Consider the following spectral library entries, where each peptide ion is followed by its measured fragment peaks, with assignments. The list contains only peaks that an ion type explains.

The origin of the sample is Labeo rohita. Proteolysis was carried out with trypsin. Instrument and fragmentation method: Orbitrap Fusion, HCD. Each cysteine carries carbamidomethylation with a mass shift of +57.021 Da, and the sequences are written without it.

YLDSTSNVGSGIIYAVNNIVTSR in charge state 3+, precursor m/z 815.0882
136.074/91.99 Imm-Y
175.117/9.89 y1
207.111/9.16 internal-YA-28
214.117/4.81 internal-NV
229.091/7.03 internal-NN
235.106/12.05 internal-YA
249.158/40.26 a2
262.149/12.62 y2
277.152/23.84 b2
315.164/3.88 internal-GSGI
328.159/4.03 internal-VNN
342.175/5.62 internal-NNI
348.189/5.95 internal-IYA
363.196/40.09 y3
392.178/8.94 b3
462.264/54.64 y4
562.252/4.61 b5-18
568.804/4.43 y10^2
575.347/20.97 y5
580.261/4.41 b5
689.389/34.86 y6
764.310/3.57 b7-17
781.332/10.00 b7
786.404/11.20 y7-17
803.432/100.00 y7
862.393/5.33 b8-18
863.381/6.93 b8-17
880.400/24.98 b8
885.474/8.99 y8-17
902.499/82.18 y8
937.422/5.19 b9
956.511/10.34 y9-17
973.535/81.40 y9
1063.464/15.05 b11-18
1081.472/28.56 b11
1119.572/15.10 y10-17
1136.599/96.29 y10
1166.564/4.68 a12
1176.545/9.55 b12-18
1177.535/13.28 b12-17
1194.555/31.30 b12
1232.651/4.58 y11-17
1249.681/31.67 y11
1289.635/4.76 b13-18
1290.619/6.90 b13-17
1307.640/18.96 b13
1563.844/3.71 y15
Reliability: secure

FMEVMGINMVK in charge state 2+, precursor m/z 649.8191
102.054/10.05 Imm-E
104.052/6.06 Imm-M
120.080/37.70 Imm-F
129.101/7.89 y1-18
130.085/6.71 y1-17
147.112/14.92 y1
201.122/10.61 internal-EV-28
229.117/5.60 internal-EV
233.093/3.95 internal-ME-28
246.180/8.00 y2
251.119/100.00 a2
261.089/11.65 internal-ME
279.114/40.45 b2
285.155/8.93 internal-GIN
345.158/4.02 internal-NMV
360.157/7.17 internal-MEV
377.217/9.06 y3
408.157/32.96 b3
416.194/9.31 internal-MGIN
491.262/16.64 y4
604.343/6.05 y5
661.367/40.53 y6
792.406/49.68 y7
891.475/32.47 y8
1002.509/10.06 y9-18
1020.515/52.05 y9
1151.552/8.18 y10
Reliability: secure

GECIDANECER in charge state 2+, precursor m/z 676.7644
102.054/8.88 Imm-E
133.041/31.45 Imm-C(cam)
159.075/9.97 a2
175.117/15.22 y1
187.069/13.88 b2
319.102/4.79 a3
347.099/40.87 b3
389.145/10.18 internal-CID
464.188/10.34 y3
575.219/5.29 y4-18
593.231/8.37 y4
707.273/18.98 y5
778.311/39.36 y6
876.304/4.60 y7-17
893.334/100.00 y7
1006.415/31.57 y8
1166.455/10.91 y9
Reliability: secure

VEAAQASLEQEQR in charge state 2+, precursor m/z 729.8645
143.080/12.77 internal-AA
175.118/25.02 y1
200.101/17.89 internal-AQ
201.122/25.63 a2
229.116/54.23 b2
271.137/19.87 internal-AAQ
300.153/39.62 b3
303.176/31.36 y2
560.276/17.38 y4
689.308/20.31 y5
889.425/75.26 y7
960.464/100.00 y8
1088.522/56.77 y9
1159.558/25.73 y10
1230.593/35.87 y11
Reliability: secure

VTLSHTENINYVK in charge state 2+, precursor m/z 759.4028
110.070/48.18 Imm-H
129.101/54.57 y1-18
130.085/33.92 y1-17
136.075/100.00 Imm-Y
147.112/86.89 y1
173.127/41.91 a2
183.112/19.78 b2-18
201.122/66.55 b2
225.097/29.96 internal-SH
246.180/42.72 y2
296.196/35.34 b3-18
409.240/26.72 y3
520.287/16.46 b5-18
523.287/25.40 y4
538.297/28.84 b5
550.273/24.96 y9-18^2
559.283/66.75 y9^2
593.788/29.25 y10-18^2
594.295/31.41 y10-18^2 iso1
602.798/50.69 y10^2
659.328/56.39 y11^2
709.851/55.30 y12^2
750.387/78.56 parent-18^2
879.451/41.36 y7
882.425/38.33 b8
980.496/95.71 y8
995.505/32.50 b9
1091.543/20.36 b10-18
1109.545/74.84 b10
1117.554/52.18 y9
1204.576/56.84 y10
1272.599/37.01 b11
Reliability: secure

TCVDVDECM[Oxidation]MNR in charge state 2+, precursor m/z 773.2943
175.117/22.75 y1
234.088/24.85 a2
262.083/100.00 b2
289.162/13.54 y2
375.130/19.22 internal-CVD
420.201/14.46 y3
476.176/34.32 b4
792.305/22.75 y6-64
856.303/23.01 y6
907.332/43.40 y7-64
971.329/69.87 y7
1070.393/32.41 y8
1185.418/81.80 y9
1220.496/48.26 y10-64
1284.486/58.48 y10
Reliability: probable
Other candidates: TCVDVDECMM[Oxidation]NR - outside chance